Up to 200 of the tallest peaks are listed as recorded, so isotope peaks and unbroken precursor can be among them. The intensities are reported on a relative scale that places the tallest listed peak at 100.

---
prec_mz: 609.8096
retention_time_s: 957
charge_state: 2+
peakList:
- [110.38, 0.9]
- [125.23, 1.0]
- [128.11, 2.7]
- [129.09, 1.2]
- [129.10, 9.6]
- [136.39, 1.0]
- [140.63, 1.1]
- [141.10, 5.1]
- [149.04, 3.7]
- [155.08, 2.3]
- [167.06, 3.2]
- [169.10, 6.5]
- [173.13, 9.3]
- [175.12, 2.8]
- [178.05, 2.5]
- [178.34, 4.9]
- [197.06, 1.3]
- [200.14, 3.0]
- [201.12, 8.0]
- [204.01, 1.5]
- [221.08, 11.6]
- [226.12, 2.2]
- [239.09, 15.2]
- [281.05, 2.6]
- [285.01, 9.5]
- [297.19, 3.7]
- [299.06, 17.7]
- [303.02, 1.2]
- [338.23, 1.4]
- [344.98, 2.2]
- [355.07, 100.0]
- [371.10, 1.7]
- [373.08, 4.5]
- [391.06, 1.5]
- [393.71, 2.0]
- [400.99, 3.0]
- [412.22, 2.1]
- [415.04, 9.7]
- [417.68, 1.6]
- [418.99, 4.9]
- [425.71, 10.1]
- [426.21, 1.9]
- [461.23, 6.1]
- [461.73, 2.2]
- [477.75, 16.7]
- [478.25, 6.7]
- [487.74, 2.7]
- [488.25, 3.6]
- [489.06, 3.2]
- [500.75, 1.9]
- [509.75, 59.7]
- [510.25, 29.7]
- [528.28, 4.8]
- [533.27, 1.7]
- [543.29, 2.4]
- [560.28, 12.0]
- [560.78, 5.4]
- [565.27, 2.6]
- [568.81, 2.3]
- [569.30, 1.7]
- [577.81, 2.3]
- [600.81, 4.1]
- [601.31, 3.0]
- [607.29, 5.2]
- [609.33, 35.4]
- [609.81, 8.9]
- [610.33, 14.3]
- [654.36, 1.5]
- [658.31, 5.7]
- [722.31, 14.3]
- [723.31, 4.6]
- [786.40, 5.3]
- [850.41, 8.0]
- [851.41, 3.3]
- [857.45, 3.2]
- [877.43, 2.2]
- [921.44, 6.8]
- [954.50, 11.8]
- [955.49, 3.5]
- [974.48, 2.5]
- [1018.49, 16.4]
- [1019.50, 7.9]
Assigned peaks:
175.12 → y1 +R
607.29 → y5
722.31 → y6 +D
850.41 → y7 +K
425.71 → y7++
921.44 → y8 +A
461.23 → y8++
1018.49 → y9 +P
509.75 → y9++
560.28 → y10++ +T
201.12 → b2 +VT
658.31 → y6-CH4SO
786.40 → y7-CH4SO
393.71 → y7-CH4SO++
857.45 → y8-CH4SO
954.50 → y9-CH4SO
477.75 → y9-CH4SO++
500.75 → y9-H2O++
528.28 → y10-CH4SO++
173.13 → a2
600.81 → precursor-H2O++
609.81 → precursor++
297.19 → int. PAK
412.22 → int. PAKD
426.21 → y7++ M+1
478.25 → y9-CH4SO++ M+1
510.25 → y9++ M+1
560.78 → y10++ M+1
601.31 → precursor-H2O++ M+1
723.31 → y6 M+1
851.41 → y7 M+1
1019.50 → y9 M+1
Peptide matches:
- VTPAKDEVM[+15.9949]GR [99%]
Mods: oxidation on M9
Calculated mass: 1217.6074 Da
Precursor error: -2.3 ppm
Protein match: FT-interacting protein 1 (FTIP1, Q9FL59)
Residues: 289-299
Order not shown by the fragments: E7-G10

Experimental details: The material is from Arabidopsis thaliana. The study searched for regulators of the meiotic recombinase DMC1 stability in Arabidopsis by anti-FLAG immunoprecipitation-mass spectrometry of DMC1-FLAG transgenic plants, with empty-vector (FLAG) plants used to remove background interactors. Candidate interactors were analysed for GO enrichment and DMC1 ubiquitination sites were mapped. The sample: treatment: anti-FLAG immunoprecipitation. Protease used: trypsin. Acquired on Orbitrap Fusion Lumos with HCD.